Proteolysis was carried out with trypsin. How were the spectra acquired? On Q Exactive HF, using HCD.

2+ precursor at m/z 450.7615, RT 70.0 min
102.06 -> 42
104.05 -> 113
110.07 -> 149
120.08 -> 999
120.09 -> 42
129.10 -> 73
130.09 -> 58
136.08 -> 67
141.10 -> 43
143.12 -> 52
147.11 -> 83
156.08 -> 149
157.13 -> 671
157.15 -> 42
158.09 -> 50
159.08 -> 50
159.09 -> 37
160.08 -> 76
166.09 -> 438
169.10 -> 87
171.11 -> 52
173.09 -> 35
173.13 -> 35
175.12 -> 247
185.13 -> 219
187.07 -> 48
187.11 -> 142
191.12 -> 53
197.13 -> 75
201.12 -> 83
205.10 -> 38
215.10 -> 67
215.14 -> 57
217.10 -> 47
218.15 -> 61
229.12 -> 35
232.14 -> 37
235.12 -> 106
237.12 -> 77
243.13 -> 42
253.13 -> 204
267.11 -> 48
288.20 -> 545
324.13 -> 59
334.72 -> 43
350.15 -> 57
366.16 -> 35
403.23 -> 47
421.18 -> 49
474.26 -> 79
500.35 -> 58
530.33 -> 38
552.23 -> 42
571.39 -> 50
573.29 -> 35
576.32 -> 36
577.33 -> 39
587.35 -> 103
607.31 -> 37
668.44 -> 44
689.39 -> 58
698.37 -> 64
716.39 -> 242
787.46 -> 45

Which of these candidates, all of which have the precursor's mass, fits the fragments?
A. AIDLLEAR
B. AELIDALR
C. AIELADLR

It is C, AIELADLR. b and y ions matched to peaks: 3 for A, 4 for B and 7 for C.

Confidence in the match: high
Annotated peaks:
157.13	a2
288.20	y2
175.12	y1
716.39	y6
185.13	b2
587.35	y5
474.26	y4
158.09	y1-NH3
403.23	y3
102.06	imm. E